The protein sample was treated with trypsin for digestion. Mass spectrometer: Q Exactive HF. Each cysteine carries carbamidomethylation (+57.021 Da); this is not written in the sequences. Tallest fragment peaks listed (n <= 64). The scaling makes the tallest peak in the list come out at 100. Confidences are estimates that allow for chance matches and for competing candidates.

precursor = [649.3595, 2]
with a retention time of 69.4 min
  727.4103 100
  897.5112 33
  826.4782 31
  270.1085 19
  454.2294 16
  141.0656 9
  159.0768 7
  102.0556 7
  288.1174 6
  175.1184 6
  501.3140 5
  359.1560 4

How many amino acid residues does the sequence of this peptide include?
Residues: 12.

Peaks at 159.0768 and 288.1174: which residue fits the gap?
The separation is 129.0406, consistent with glutamate (E) at residue mass 129.0426.

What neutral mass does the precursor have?
1296.704 Da = 2 × (m/z − 1.00728).

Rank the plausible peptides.
#1 GTELAVPENIVR - 99%

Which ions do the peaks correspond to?
175.12 y1 +R; 501.31 y4 +NIV; 727.41 y6 +PE; 826.48 y7 +V; 897.51 y8 +A; 159.08 b2 +GT; 288.12 b3 +E; 141.07 b2-H2O; 270.11 b3-H2O; 454.23 b5-H2O; 102.06 E immonium

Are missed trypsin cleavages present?
Count: 0.

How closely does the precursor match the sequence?
Using the theoretical m/z of 649.3592, one obtains an error of +0.5 ppm.

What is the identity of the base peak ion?
m/z 727.4103 is identified as y6, representing the last 6 residues (PENIVR), charge 1+.